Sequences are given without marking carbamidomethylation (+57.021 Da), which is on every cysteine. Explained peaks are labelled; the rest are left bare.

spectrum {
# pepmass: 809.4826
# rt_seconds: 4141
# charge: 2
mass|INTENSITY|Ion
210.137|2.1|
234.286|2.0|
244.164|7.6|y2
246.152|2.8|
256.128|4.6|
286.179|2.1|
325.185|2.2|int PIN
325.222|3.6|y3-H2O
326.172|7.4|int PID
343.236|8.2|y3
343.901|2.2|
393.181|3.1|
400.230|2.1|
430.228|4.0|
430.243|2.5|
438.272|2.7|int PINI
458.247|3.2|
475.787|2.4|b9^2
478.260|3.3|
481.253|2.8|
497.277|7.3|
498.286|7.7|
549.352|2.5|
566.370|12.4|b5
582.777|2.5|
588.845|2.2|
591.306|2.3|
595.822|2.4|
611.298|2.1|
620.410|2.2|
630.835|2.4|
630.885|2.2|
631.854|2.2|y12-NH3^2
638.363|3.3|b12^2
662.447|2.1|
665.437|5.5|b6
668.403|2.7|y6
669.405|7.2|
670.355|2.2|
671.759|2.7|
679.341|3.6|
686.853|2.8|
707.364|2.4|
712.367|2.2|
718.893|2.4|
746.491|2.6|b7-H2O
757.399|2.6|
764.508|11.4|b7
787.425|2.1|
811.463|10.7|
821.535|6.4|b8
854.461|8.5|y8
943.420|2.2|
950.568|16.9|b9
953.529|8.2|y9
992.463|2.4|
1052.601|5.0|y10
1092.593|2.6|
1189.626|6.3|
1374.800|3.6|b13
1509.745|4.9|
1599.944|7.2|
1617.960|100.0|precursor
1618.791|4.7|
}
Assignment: KPINIVVGEPIDVPK, probability 0.99
Mods: none; Elemental formula: C75H128N18O21; Matched intensity: 60%; Bonds covered: 7 of 14

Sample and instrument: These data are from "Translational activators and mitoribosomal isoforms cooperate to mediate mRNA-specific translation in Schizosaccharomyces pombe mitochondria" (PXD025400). Taxon: Schizosaccharomyces pombe 927. Anti-cMyc immunoprecipitation from mitochondria (Mg2+), short SDS-PAGE migration, Coomassie staining, in-gel trypsin digestion; nanoElute C18 Aurora column 100 min gradient, timsTOF Pro PASEF DDA, m/z 100-1700. Sample conditions: material: mitochondria; extract: anti-cMyc immunoprecipitate. The sample was digested using trypsin. Mass spectrometer used: timsTOF Pro.